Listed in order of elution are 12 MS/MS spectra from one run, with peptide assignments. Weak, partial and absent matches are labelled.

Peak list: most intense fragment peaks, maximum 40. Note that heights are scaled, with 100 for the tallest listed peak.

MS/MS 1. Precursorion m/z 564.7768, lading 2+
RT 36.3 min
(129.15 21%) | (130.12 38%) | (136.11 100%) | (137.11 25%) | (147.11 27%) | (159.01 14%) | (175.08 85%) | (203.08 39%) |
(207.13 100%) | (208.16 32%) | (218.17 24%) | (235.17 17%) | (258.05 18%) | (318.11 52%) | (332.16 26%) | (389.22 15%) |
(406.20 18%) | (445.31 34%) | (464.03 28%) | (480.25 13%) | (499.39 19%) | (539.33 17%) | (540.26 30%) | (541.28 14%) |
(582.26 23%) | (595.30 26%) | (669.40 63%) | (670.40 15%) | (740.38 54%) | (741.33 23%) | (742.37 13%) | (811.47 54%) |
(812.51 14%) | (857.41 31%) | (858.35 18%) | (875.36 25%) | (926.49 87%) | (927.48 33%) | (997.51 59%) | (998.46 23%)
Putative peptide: MADAASHLGQK
How sure: 0.99
Molecular formula: C46H77N15O16S
Theoretical neutral mass: 1127.5393 Da
Cleavages seen: 9 of 10
Species: Solanum lycopersicum
Observed mass: 1127.539 Da
Marked peaks:
ion	m/z
y9	926.49
a2	175.08
y6	669.40
y10	997.51
y8	811.47
y7	740.38
b3	318.11
b2	203.08
y1-NH3	130.12
y4	445.31
y9 M+1	927.48
y9^2+	464.03
y1	147.11
y3	332.16
y5	582.26
y7 M+1	741.33
y10 M+1	998.46
y1-H2O	129.15
y10^2+	499.39
y2-NH3	258.05
y8^2+	406.20
b4	389.22
y6 M+1	670.40
y8 M+1	812.51

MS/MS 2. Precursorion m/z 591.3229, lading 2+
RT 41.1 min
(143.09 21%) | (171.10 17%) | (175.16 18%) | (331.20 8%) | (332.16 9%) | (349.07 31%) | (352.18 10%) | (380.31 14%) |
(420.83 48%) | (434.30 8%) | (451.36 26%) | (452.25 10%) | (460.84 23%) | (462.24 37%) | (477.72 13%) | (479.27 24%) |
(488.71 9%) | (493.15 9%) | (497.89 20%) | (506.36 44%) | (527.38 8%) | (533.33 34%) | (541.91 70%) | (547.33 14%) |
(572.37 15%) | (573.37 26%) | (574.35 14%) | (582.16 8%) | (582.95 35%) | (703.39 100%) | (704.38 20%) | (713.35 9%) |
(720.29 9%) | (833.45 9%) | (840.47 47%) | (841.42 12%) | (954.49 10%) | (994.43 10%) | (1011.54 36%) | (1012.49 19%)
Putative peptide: HTGPKGAALSSR
How sure: 0.50
Competing matches: LGGIHLQEASR with an M+1 precursor - 0.20
The evidence is split between these peptides.
Observed mass: 1180.631 Da
Marked peaks under the best match:
ion	m/z
b8-NH3	703.39
y4	462.24
y5	533.33
y3	349.07
b10^2+	460.84
b8-NH3 M+1	704.38
y1	175.16
a5	493.15
b8	720.29
y3-NH3	332.16
b9	833.45
prec-H2O^2+	582.16
y3-H2O or y7^2+	331.20

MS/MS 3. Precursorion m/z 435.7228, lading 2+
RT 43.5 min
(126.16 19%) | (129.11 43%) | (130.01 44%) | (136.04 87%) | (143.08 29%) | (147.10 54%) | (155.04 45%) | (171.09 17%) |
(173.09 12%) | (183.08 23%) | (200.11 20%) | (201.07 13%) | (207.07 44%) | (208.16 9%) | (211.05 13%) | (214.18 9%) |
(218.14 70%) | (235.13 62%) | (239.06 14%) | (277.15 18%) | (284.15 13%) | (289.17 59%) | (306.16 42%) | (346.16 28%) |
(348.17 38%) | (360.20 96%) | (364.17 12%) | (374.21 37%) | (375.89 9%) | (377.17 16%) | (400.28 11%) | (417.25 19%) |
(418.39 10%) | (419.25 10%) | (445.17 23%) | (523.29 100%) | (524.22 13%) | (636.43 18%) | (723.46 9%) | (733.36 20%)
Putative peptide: YAIQTM[Oxidation]K
How sure: 0.45
Competing matches: FSIMGSTK - 0.15
The evidence is split between these peptides.
Observed mass: 869.431 Da
Marked peaks under the best match:
ion	m/z
y4	523.29
b2	235.13
y1	147.10
a2	207.07
y1-H2O	129.11
b3	348.17
y2-NH3	277.15
y5	636.43
y3-H2O	377.17
y4 M+1	524.22

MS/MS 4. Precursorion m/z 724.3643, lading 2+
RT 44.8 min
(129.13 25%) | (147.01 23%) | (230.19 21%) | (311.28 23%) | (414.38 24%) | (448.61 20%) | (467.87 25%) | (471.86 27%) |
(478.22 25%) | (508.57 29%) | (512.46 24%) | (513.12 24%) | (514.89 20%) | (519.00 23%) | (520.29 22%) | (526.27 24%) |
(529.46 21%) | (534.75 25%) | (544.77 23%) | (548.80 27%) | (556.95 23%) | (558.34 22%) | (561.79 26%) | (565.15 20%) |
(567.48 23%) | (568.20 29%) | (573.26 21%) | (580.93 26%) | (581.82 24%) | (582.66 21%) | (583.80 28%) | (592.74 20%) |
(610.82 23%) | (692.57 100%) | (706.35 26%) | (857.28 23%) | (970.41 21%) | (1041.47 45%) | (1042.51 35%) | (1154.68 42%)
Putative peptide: AQREEENLALM[Oxidation]K
How sure: 0.80
Observed mass: 1446.714 Da
Marked peaks:
ion	m/z
b9	1041.47
b10	1154.68
b9 M+1	1042.51
y1-H2O	129.13
y4	478.22
b7	857.28
y1	147.01
y5-H2O	573.26
b8	970.41

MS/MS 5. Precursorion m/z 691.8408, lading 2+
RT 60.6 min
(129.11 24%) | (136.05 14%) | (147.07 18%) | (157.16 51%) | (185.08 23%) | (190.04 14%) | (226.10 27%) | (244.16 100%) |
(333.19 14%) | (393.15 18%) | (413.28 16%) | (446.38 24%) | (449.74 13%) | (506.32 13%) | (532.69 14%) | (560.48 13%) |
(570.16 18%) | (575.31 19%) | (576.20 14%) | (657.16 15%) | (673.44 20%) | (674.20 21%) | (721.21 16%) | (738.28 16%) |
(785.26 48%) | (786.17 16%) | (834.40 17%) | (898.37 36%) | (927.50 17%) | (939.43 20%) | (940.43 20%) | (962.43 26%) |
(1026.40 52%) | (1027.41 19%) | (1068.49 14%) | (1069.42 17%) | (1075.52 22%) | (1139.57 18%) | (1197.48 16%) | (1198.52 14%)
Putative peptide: no reliable match
Observed mass: 1381.667 Da

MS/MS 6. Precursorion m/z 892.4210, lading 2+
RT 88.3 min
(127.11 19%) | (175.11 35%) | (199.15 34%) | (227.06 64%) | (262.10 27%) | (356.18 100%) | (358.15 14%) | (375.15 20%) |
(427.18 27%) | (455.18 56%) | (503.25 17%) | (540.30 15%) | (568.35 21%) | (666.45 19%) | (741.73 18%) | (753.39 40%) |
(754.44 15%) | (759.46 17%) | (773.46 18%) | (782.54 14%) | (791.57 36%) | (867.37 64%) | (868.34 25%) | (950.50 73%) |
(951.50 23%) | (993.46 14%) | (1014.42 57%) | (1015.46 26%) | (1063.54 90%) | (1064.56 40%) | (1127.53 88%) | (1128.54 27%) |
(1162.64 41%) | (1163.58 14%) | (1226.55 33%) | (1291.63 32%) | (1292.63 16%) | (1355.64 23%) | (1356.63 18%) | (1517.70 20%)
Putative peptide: AMPEEVLM[Oxidation]NSYQISR
How sure: 0.99
Molecular formula: C75H122N20O26S2
Theoretical neutral mass: 1782.8281 Da
Cleavages seen: 12 of 14
Observed mass: 1782.827 Da
Marked peaks:
ion	m/z
y9	1127.53
y7	867.37
y8	1014.42
y6	753.39
y13^2+	791.57
y1	175.11
y10	1226.55
y9 M+1	1128.54
y2	262.10
y8 M+1	1015.46
y7 M+1	868.34
y11	1355.64
y3	375.15
y5	666.45
y11 M+1	1356.63
y4	503.25
y6 M+1	754.44
b5-H2O	540.30
y3-NH3	358.15
y13-H2O^2+	782.54

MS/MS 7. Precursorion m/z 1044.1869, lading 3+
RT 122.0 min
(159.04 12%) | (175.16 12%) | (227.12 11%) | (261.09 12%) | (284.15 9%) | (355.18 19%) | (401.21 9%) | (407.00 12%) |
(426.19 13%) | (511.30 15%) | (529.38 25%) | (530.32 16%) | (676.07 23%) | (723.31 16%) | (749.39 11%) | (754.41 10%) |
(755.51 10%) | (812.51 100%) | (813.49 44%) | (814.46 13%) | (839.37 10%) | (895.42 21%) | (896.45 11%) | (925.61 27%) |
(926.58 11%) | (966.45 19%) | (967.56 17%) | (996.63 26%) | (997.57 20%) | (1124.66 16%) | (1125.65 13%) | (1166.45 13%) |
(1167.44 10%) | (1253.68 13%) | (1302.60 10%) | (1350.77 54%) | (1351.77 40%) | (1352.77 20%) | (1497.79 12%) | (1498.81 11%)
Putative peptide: YSMEMSAAAYKDWVFPEQALPADLLKR
How sure: 0.90
Molecular formula: C143H216N34O41S2
Theoretical neutral mass: 3129.5304 Da
Cleavages seen: 11 of 26
Observed mass: 3129.539 Da
Marked peaks:
ion	m/z
y7	812.51
y12	1350.77
y7 M+1	813.49
y12 M+1	1351.77
y8	925.61
y9	996.63
y4	529.38
y12^2+ or y17^3+	676.07
y9 M+1	997.57
y10	1124.66
b4 or y4-H2O	511.30
y20^2+	1166.45
y11	1253.68
y10 M+1	1125.65
y13	1497.79
y1	175.16
y7^2+	407.00
imm(W)	159.04
y8 M+1	926.58
y13 M+1	1498.81
y13^2+	749.39
y19^3+	754.41

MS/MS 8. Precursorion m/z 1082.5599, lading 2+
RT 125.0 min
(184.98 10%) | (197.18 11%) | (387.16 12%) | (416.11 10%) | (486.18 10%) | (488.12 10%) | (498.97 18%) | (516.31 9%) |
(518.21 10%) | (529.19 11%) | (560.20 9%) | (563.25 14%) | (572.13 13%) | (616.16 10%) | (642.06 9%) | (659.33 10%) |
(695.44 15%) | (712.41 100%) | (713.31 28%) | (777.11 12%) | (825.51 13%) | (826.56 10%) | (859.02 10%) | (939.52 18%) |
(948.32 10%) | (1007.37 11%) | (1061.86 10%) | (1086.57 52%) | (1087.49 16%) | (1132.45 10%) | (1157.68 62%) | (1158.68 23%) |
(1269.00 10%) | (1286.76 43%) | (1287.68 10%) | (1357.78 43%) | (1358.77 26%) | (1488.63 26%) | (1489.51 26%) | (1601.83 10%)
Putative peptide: AFNTELMAEAFNIPVEIVR
How sure: 0.99
Molecular formula: C98H154N24O29S
Theoretical neutral mass: 2163.1034 Da
Cleavages seen: 11 of 18
Species: Solanum lycopersicum
Observed mass: 2163.105 Da
Marked peaks:
ion	m/z
y6	712.41
y10	1157.68
y9	1086.57
y12	1357.78
y11	1286.76
y6 M+1	713.31
y12 M+1	1358.77
y13 M+1	1489.51
y13	1488.63
y10 M+1	1158.68
y8	939.52
y9 M+1	1087.49
y6-NH3	695.44
b5	563.25
y7	825.51
y3	387.16
b9	1007.37
b4-H2O	416.11
b6-NH3	659.33
y14	1601.83
y11 M+1	1287.68
y4	516.31

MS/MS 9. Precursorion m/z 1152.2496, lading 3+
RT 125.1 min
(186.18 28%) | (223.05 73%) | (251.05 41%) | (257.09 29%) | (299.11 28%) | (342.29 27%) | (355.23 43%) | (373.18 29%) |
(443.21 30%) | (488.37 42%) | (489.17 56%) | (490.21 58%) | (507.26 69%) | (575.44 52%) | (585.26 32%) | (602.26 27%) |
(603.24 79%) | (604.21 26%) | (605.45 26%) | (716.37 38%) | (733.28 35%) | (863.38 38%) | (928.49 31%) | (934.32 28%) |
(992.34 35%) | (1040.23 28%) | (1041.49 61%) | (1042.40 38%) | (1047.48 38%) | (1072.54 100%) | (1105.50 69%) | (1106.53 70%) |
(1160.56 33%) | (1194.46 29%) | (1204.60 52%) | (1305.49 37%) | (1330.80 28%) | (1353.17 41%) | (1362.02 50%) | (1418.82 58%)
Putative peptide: SYANALISTFEDPEKILEQTVLEM[Oxidation]NNDLIK
How sure: 0.90
Molecular formula: C152H244N36O53S
Theoretical neutral mass: 3453.7225 Da
Cleavages seen: 14 of 29
Species: Solanum lycopersicum
Observed mass: 3453.727 Da
Marked peaks:
ion	m/z
y18^2+	1072.54
b6-NH3 or y10^2+	603.24
a2	223.05
b5	507.26
y9	1105.50
b5-H2O	489.17
y10	1204.60
y23^2+	1362.02
y3-H2O	355.23
y4	488.37
b2	251.05
y7	863.38
y6	716.37
y11	1305.49
y8	992.34
b7	733.28
y3	373.18
y20^2+	1194.46
y5	602.26

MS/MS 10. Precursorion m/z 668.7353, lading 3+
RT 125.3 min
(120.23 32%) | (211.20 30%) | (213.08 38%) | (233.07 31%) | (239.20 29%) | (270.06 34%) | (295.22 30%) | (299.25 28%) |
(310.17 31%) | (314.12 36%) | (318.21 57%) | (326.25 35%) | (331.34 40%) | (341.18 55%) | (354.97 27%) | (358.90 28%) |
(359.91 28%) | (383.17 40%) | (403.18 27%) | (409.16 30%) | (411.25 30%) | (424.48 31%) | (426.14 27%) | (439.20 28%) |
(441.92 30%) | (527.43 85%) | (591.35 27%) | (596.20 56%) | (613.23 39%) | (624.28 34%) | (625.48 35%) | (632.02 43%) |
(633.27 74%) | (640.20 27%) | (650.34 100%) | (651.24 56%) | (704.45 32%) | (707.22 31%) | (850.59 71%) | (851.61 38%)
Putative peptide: LGFIPDGVNLQPILPVLAK
How sure: 0.90
Molecular formula: C96H158N22O24
Theoretical neutral mass: 2003.1819 Da
Cleavages seen: 5 of 18
Species: Solanum lycopersicum
Observed mass: 2003.184 Da
Marked peaks:
ion	m/z
y5	527.43
y8	850.59
b3	318.21
y3	331.34
y8 M+1	851.61
imm(F)	120.23
y6	640.20
a4	403.18
y8^2+	426.14

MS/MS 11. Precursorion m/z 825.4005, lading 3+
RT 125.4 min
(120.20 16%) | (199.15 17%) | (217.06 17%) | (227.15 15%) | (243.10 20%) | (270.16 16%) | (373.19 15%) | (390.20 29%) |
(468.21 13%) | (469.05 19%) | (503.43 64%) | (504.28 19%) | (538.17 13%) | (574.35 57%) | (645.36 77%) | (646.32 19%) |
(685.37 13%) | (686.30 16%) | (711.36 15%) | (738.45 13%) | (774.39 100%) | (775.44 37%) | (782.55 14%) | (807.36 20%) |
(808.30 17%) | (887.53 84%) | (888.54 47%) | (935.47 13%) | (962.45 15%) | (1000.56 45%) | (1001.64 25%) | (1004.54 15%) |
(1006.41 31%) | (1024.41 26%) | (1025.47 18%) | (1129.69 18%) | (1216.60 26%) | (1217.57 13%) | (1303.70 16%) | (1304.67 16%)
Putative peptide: QNPESFYSAFSSEILEAALNTR
How sure: 0.99
Molecular formula: C109H164N28O38
Theoretical neutral mass: 2473.1761 Da
Cleavages seen: 12 of 21
Species: Solanum lycopersicum
Observed mass: 2473.180 Da
Marked peaks:
ion	m/z
y7	774.39
y8	887.53
y6	645.36
y4	503.43
y5	574.35
y8 M+1	888.54
y9	1000.56
y7 M+1	775.44
b9-H2O	1006.41
y3	390.20
b9	1024.41
y11	1216.60
y9 M+1	1001.64
b2	243.10
y6 M+1	646.32
y4 M+1	504.28
y10	1129.69
b9 M+1	1025.47
y12	1303.70
b6-NH3	686.30
imm(F)	120.20
y12 M+1	1304.67
y3-NH3	373.19
y11 M+1	1217.57
b6-H2O	685.37
b8-H2O	935.47
b5-H2O	538.17

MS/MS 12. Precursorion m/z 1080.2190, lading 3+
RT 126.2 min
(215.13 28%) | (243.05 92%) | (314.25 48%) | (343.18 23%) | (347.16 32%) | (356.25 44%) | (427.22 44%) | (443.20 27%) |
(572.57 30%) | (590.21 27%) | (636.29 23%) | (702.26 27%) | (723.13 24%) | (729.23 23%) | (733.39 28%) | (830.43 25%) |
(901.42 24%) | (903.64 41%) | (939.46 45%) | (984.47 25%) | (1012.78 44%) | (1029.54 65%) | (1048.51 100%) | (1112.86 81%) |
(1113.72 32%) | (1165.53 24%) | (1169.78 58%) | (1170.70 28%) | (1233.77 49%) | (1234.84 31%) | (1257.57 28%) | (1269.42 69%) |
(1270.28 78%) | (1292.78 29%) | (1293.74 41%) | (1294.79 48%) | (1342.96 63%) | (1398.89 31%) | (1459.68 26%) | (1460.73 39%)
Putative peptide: LELAQFAELEAFAQFASDLDKATQNQLAR
How sure: 0.99
Molecular formula: C144H224N38O47
Theoretical neutral mass: 3237.6306 Da
Cleavages seen: 16 of 28
Species: Solanum lycopersicum
Observed mass: 3237.635 Da
Marked peaks:
ion	m/z
y19^2+ or b19^2+	1048.51
b2	243.05
y20^2+	1112.86
y23^2+	1269.42
y9	1029.54
y24^2+	1342.96
b21^2+	1169.78
y22^2+	1233.77
y17^2+	939.46
b4	427.22
y18^2+	1012.78
b3	356.25
y16^2+	903.64
a2	215.13
y11	1257.57
b6	702.26
y13	1459.68
y7	830.43
y8	901.42
y6	729.23

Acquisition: Sample species: Solanum lycopersicum. Sample details: strain: Micro-Tom; material: fruit plastoglobules. The protein sample was treated with trypsin for digestion. The instrument used was Orbitrap Exploris 480. Fragments were measured at unit resolution, so match them within 0.5 m/z.